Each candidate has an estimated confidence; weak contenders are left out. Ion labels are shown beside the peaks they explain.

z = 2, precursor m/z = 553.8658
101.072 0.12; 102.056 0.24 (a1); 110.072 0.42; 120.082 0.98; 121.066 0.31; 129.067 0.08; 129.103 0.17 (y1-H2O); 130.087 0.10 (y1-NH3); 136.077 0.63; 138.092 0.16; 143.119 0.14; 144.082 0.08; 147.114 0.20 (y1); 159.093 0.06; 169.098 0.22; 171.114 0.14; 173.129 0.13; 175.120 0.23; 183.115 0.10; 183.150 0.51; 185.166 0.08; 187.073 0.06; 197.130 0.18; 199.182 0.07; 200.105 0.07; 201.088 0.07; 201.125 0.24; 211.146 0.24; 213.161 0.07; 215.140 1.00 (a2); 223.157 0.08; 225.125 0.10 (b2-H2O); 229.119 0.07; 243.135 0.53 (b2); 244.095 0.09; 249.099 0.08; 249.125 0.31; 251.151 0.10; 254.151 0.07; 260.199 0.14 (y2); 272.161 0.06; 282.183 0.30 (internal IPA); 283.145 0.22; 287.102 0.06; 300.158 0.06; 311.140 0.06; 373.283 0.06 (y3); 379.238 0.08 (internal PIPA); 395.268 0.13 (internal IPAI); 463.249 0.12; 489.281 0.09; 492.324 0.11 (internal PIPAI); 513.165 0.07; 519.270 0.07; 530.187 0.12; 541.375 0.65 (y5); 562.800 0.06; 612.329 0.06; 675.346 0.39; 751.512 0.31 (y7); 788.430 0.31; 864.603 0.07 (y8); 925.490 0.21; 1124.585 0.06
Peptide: EILPIPAILK
Probability: 99%
Modified residues: none
Mass error: +5.4 ppm
Explained intensity: 34%
Backbone bonds with an ion: 6 of 9
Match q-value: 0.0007
Protein: Mhp1p (MHP1, A0A1D8PT36)
Location: 494-503
Organism: Candida albicans
Observed mass: 1105.717 Da
Stretches of unproven order: E1-I2, P4-I5, P6-A7

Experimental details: Taxon: Candida albicans. The protease used was trypsin. Mass spectrometer LTQ Orbitrap Elite, fragmentation HCD.